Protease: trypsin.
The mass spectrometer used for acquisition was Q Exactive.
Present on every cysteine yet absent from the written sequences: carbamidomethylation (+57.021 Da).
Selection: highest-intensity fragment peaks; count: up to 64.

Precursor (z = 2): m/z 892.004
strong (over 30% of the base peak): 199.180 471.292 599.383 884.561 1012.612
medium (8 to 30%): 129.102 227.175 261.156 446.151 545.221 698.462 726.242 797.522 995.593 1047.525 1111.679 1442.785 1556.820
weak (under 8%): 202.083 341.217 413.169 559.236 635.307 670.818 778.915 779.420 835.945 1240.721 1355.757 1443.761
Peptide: IINSDEVQSVVKPLNK
Confidence in the match: tentative
Alternatives: LINSDEVQSVVKPINK - tentative
Leucine and isoleucine cannot be told apart here.
What each peak is (first sequence):
m/z 471.292: y_4
m/z 199.180: a_2
m/z 599.383: y_5
m/z 884.561: y_8
m/z 1012.612: y_9
m/z 1111.679: y_10
m/z 1556.820: y_14
m/z 698.462: y_6
m/z 261.156: y_2
m/z 227.175: b_2
m/z 995.593: y_9-NH3
m/z 446.151: int(NSDE)
m/z 129.102: y_1-H2O
m/z 797.522: y_7
m/z 1442.785: y_13
m/z 779.420: y_14^2+ iso1
m/z 1240.721: y_11
m/z 1355.757: y_12
m/z 778.915: y_14^2+
m/z 202.083: int(NS)
m/z 341.217: b_3